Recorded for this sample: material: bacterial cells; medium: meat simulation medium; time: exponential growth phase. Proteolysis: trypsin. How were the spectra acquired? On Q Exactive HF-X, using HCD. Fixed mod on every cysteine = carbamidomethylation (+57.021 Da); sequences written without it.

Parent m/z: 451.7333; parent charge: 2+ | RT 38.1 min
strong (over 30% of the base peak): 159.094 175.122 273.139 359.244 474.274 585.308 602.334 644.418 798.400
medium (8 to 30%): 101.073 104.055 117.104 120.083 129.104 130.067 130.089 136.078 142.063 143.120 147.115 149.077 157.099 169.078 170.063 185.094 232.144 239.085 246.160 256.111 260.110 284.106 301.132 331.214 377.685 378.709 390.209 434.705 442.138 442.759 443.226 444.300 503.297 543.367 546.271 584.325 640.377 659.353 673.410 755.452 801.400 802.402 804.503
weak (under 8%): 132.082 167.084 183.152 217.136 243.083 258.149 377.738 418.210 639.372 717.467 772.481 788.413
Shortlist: {"NWQDIAR": 0.99}
PTMs: none
Calculated monoisotopic mass: 901.4406 Da
Explained intensity: 37%
Cleavages seen: 6 of 6
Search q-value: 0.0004
Organism: Carnobacterium divergens
Annotated peaks: y1 at 175.122, y2 at 246.160, y3 at 359.244, y4 at 474.274, y5 at 602.334, y6 at 788.413, b2 at 301.132, y5-H2O at 584.325, y5-NH3 at 585.308, b2-NH3 at 284.106, a2 at 273.139, imm Q at 101.073, imm W at 159.094